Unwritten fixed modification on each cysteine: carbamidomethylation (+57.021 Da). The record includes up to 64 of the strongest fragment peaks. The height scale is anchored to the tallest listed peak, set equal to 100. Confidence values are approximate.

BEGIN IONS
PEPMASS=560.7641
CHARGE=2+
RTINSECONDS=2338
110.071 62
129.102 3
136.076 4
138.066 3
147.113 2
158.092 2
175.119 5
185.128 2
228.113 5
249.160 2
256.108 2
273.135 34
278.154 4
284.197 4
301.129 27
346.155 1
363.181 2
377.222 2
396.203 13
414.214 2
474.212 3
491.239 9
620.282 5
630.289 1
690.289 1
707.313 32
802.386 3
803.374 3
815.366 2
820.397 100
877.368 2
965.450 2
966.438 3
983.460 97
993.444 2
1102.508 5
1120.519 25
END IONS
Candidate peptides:
#1 HYLSEQGMR (almost certain, 99%)
Formula: C47H73N15O15S; Calculated mass: 1119.5131 Da; Error: +0.5 ppm; Cleavages seen: 8 of 8; Neutral mass: 1119.514 Da
Annotated peaks:
175.119	y1 +R
363.181	y3 +GM
491.239	y4 +Q
620.282	y5 +E
707.313	y6 +S
820.397	y7 +L
983.460	y8 +Y
301.129	b2 +HY
414.214	b3 +L
630.289	b5 +SE
815.366	b7 +QG
158.092	y1-17
346.155	y3-17
474.212	y4-17
690.289	y6-17
802.386	y7-18
803.374	y7-17
965.450	y8-18
966.438	y8-17
396.203	b3-18
273.135	a2
1120.519	prec
110.071	imm(H)
136.076	imm(Y)

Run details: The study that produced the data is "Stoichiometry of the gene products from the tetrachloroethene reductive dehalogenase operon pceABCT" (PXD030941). Sonication lysis, ultracentrifugation into soluble and membrane fractions, RapiGest, reduction/alkylation, Trypsin/LysC digestion, C18 stage tip; nanoLC C18 150 min gradient on Orbitrap Exploris 480, DDA top10 HCD. Cleaved with trypsin. Instrument | Orbitrap Exploris 480.